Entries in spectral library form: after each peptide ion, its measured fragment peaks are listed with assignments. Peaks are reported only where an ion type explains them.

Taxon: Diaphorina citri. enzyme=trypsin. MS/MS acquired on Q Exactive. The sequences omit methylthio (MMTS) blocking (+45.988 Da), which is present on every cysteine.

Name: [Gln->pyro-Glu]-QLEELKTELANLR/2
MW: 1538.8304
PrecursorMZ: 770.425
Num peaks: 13
175.119 50 y1+
197.128 63 a2+
225.124 36 b2+
326.172 28 a3+
354.166 56 b3+
473.281 29 y4+
483.206 52 b4+
586.365 39 y5+
715.412 43 y6+
816.457 100 y7+
926.554 22 y8-H2O+
944.547 40 y8+
1057.638 26 y9+
ID confidence: 99%

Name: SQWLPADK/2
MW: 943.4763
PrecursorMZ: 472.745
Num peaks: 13
70.066 22 imm(P)
84.045 18 imm(Q-NH3)
86.097 29 imm(L/I)
129.102 13 y1-H2O+
130.086 11 y1-NH3+
147.113 14 y1+
159.091 22 imm(W)
216.097 52 b2+
262.138 18 y2+
284.124 23 internal-PAD
430.229 100 y4+
543.318 16 y5+
729.391 12 y6+
ID confidence: 99%

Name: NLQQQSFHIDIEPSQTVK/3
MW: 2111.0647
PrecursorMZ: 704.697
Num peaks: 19
147.113 19 y1+
183.113 25 internal-TV-H2O
200.139 100 a2+
201.124 12 internal-TV
228.134 22 b2+
242.150 10 internal-LQ
246.181 12 y2+
313.151 10 internal-PSQ
339.166 10 b3-NH3+
347.229 16 y3+
356.192 16 b3+
633.841 13 y11++
659.373 60 y6+
788.416 15 y7+
869.945 15 y15-H2O++
870.448 29 y15-H2O++ iso1
901.495 15 y8+
1016.527 34 y9+
1129.613 17 y10+
ID confidence: 99%

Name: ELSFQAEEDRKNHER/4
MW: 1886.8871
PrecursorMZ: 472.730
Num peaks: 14
175.119 27 y1+
215.139 43 a2+
304.161 12 y2+
361.850 11 y8+++
420.234 31 y6++
441.219 15 y3+
477.747 14 y7++
478.251 15 y7++ iso1
542.267 33 y8++
597.791 17 y9-H2O++
606.794 25 y9++
642.310 100 y10++
697.826 37 y11-NH3++
706.342 52 y11++
ID confidence: 99%